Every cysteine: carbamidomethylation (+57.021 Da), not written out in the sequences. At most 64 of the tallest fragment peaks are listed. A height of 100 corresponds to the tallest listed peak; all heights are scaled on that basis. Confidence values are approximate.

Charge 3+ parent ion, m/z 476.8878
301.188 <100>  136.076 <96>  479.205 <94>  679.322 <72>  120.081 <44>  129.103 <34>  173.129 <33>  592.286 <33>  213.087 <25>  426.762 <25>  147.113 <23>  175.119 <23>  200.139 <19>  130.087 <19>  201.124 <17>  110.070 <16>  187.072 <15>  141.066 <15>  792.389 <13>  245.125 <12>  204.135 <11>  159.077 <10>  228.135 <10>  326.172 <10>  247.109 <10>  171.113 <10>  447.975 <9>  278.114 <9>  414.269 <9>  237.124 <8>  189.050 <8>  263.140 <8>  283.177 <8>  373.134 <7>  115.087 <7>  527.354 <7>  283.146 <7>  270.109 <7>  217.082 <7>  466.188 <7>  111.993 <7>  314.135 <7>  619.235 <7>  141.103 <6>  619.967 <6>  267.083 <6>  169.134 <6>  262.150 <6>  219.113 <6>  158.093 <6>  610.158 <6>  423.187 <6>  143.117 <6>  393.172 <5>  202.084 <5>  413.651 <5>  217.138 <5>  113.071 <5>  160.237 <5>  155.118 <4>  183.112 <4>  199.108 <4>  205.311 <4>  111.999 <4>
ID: ADADTYISLGCSR
P(correct): 99%
Molecular formula: C58H93N17O23S; Monoisotopic mass: 1427.6351 Da; Precursor mass error: +4.5 ppm; Cleavages seen: 8 of 12
Peak assignments: imm. Y (136.076), y(1)-NH3+ (158.093), a(2)+ (159.077), y(1)+ (175.119), b(2)+ (187.072), y(2)-NH3+ (245.125), y(2)+ (262.150), b(4)+ (373.134), y(4)+ (479.205), y(5)+ (592.286), b(6)-H2O+ (619.235), y(6)+ (679.322), y(7)+ (792.389)
Likely interfering peptide: TPDILLPGK, 2+, precursor 477.29. Ions: y(1)+ (147.113), b(2)+ (199.108), y(2)+ (204.135), y(3)+ (301.188), b(3)+ (314.135), y(4)+ (414.269), y(5)+ (527.354)

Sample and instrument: Comparative genomics of bovine digital dermatitis treponemes, human treponemes and a bovine gastrointestinal treponeme, supported by shotgun proteomics of the sequenced strains grown in routine culture. Proteomes were used to confirm expression of genes unique to bovine strains, such as the phosphate utilisation cluster and the mannuronic acid sugar pathway. Proteins were cut into peptides with trypsin. Mass spectrometer used: Q Exactive.